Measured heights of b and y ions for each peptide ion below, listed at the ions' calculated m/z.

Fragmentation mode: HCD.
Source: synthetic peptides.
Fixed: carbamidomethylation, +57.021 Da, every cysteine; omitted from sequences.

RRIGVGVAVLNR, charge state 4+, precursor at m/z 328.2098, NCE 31
175.119 42 y1
201.627 5 y3^2
289.162 53 y2
291.695 3 b5^2
320.206 54 b6^2
369.740 75 b7^2
402.246 100 y3
405.259 85 b8^2
454.793 11 b9^2
501.314 19 y4
572.352 5 y5
639.405 8 b6
738.473 6 b7
809.510 5 b8

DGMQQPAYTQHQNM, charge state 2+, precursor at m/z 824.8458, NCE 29
150.058 1 y1
173.056 1 b2
264.101 2 y2
304.096 23 b3
392.160 2 y3
432.155 28 b4
529.219 19 y4
545.243 5 y9^2
560.213 25 b5
609.272 3 y10^2
629.269 1 b11^2
657.266 6 b6
657.277 6 y5
673.301 2 y11^2
728.303 3 b7
738.822 1 y12^2
750.320 1 b13^2
758.325 16 y6
891.367 4 b8
921.388 11 y7
992.414 6 b9
992.425 6 y8
1089.478 100 y9
1217.537 3 y10
1345.595 1 y11

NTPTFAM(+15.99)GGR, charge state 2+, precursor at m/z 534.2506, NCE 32
175.119 11 y1
216.098 27 b2
232.140 1 y2
254.121 1 y5^2
289.162 7 y3
327.655 3 y6^2
378.179 2 y7^2
426.705 100 y8^2
436.197 10 y4
477.229 4 y9^2
507.234 29 y5
654.303 50 y6
755.350 40 y7
852.403 86 y8

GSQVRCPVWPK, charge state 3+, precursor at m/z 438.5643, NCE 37
145.061 15 b2
147.113 33 y1
244.166 100 y2
273.119 1 b3
313.687 1 y5^2
430.245 18 y3
471.753 5 y7^2
521.287 8 y8^2
528.289 1 b5
529.313 1 y4
585.316 5 y9^2
626.366 5 y5
688.320 4 b6

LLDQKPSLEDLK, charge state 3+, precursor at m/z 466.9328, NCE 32
147.113 19 y1
227.175 14 b2
260.197 47 y2
342.202 2 b3
375.224 8 y3
401.221 4 y7^2
465.269 8 y8^2
470.261 1 b4
504.266 6 y4
529.298 5 y9^2
570.301 1 b10^2
586.812 20 y10^2
598.356 1 b5
617.350 4 y5
643.354 16 y11^2
704.383 8 y6
801.435 100 y7
929.530 11 y8
1057.589 1 y9
1139.594 1 b10
1172.616 1 y10

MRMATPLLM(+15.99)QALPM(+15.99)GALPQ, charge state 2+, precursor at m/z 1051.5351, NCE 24
147.076 4 y1
244.129 100 y2
288.149 1 b2
357.213 10 y3
485.272 1 y5
490.226 2 b4
591.274 13 b5
630.817 1 b11^2
687.359 1 b12^2
729.360 39 y7
735.885 1 b13^2
801.411 3 b7
809.403 1 b14^2
837.914 2 b15^2
842.444 4 y8
873.432 21 b16^2
913.481 1 y9
914.495 5 b8
929.974 41 b17^2
978.501 7 b18^2
1041.540 2 y10
1061.530 3 b9
1188.575 1 y11
1189.589 3 b10
1260.626 5 b11
1301.659 1 y12
1373.710 44 b12
1511.796 5 y14
1617.798 2 b14
1674.820 1 b15
1745.857 5 b16
1858.941 35 b17

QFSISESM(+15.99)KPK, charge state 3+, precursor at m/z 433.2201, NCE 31
147.113 100 y1
244.166 65 y2
276.134 13 b2
303.668 10 y5^2
363.166 11 b3
372.261 29 y3
411.705 93 y7^2
519.296 10 y4
606.328 95 y5
735.371 33 y6
822.403 83 y7

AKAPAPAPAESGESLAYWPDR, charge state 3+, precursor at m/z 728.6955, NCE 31
175.119 25 y1
200.139 12 b2
268.663 1 b6^2
271.176 7 b3
287.143 1 y4^2
290.146 3 y2
304.182 1 b7^2
352.708 3 b8^2
368.229 8 b4
368.674 1 y5^2
387.199 71 y3
439.266 16 b5
452.748 1 b10^2
496.264 1 b11^2
536.319 6 b6
573.278 66 y4
589.296 5 b13^2
597.283 2 y10^2
607.356 24 b7
632.812 11 b14^2
689.354 9 b15^2
724.873 7 b16^2
736.341 89 y5
775.446 8 b9
789.365 9 y14^2
806.404 3 b17^2
807.378 100 y6
873.410 3 y16^2
904.489 9 b10
920.462 23 y7
991.521 4 b11
1007.495 27 y8
1048.542 4 b12
1136.537 6 y9
1177.585 5 b13
1193.559 10 y10
1264.617 6 b14
1280.591 10 y11
1377.701 1 b15
1409.633 1 y12
1448.738 3 b16

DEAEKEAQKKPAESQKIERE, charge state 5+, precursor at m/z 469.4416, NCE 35
148.060 29 y1
245.077 59 b2
273.648 10 y4^2
304.162 13 y2
316.114 4 b3
337.695 11 y5^2
396.207 16 y10^3
401.725 3 y6^2
433.204 43 y3
438.905 11 y11^3
445.241 36 y7^2
481.604 7 y12^3
509.762 12 y8^2
524.290 5 y13^3
545.280 17 y9^2
546.288 55 y4
547.969 13 y14^3
590.983 22 y15^3
593.807 100 y10^2
633.681 33 y16^3
657.854 16 y11^2
674.383 20 y5
676.695 6 y17^3
721.902 5 y12^2
802.442 3 y6
821.450 4 y14^2
885.971 2 y15^2
889.474 3 y7
1018.516 2 y8
1186.606 2 y10

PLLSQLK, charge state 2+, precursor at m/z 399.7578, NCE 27
147.113 8 y1
211.144 32 b2
260.197 8 y2
324.228 5 b3
351.231 1 y6^2
388.255 3 y3
411.260 2 b4
475.287 27 y4
539.319 4 b5
588.372 100 y5
652.403 1 b6
701.456 61 y6

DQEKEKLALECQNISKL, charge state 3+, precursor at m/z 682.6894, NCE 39
132.102 12 y1
244.093 100 b2
260.197 56 y2
347.229 42 y3
373.135 36 b3
436.230 5 b7^2
460.313 7 y4
471.748 6 b8^2
501.230 9 b4
574.356 10 y5
592.812 6 b10^2
630.273 35 b5
702.414 5 y6
736.856 4 b12^2
758.368 12 b6
793.878 4 b13^2
862.445 12 y7
871.452 9 b7
942.489 15 b8
991.488 14 y8
1055.573 6 b9
1104.572 3 y9
1175.609 4 y10
1184.616 5 b10

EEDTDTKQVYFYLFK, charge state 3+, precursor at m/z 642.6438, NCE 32
147.113 48 y1
259.092 8 b2
294.181 84 y2
407.265 35 y3
570.329 66 y4
668.869 27 y10^2
717.397 73 y5
834.419 47 y13^2
880.460 100 y6
979.529 36 y7
1107.587 28 y8